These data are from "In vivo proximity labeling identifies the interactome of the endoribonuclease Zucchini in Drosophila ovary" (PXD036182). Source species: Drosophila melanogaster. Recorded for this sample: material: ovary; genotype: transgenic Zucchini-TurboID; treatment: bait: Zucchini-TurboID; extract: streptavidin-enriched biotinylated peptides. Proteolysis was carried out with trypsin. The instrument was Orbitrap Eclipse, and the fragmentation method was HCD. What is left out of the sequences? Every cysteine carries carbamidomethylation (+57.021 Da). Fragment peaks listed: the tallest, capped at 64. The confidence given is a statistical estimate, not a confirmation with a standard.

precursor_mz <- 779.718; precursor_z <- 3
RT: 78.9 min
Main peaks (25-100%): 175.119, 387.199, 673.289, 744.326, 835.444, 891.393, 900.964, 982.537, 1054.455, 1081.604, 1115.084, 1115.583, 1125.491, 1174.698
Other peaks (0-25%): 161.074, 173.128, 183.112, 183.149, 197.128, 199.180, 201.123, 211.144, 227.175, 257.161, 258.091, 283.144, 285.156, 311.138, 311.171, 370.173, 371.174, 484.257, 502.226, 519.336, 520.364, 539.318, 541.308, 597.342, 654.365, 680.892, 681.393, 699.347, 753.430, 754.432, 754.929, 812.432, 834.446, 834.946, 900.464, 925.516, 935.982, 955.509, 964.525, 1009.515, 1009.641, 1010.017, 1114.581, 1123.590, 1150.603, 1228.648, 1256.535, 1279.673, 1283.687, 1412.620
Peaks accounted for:
- y3, 387.199
- y6, 673.289
- y7, 744.326
- y8, 891.393
- y9, 1054.455
- b9, 982.537
- y1, 175.119
- b10, 1081.604
- y10, 1125.491
- int YF-CO, 283.144
- int PI-CO, 183.149
- y11, 1256.535
- int PI, 211.144
- int PIC, 371.174
- y13, 1412.620
- int YF, 311.138
- b5, 539.318
- a2, 173.128
- b2, 201.123
- int PICLI, 597.342
- b3-H2O, 311.171
- b7, 812.432
- b6, 699.347
- b9-H2O, 964.525
- int PICL, 484.257
- y3-NH3, 370.173
- b12, 1283.687
- int LI, 227.175
- b8, 925.516
- b2-H2O, 183.112
- int PICLIG, 654.365
- int LI-CO, 199.180
- y4, 502.226
Possible sequences: {"VTQPICLIGVMAYFAGNDPDR": "secure"}
Modifications: only the fixed ones; Intensity explained: 59%; Bonds covered: 15 of 20; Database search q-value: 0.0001; Protein match: Multidrug resistance protein 4 (Mrp4, Q9VGM1); Protein positions: 105-125; Taxon: Drosophila melanogaster; Stretches of unproven order: V1-T2, Q3-I5, G16-N17, P19-D20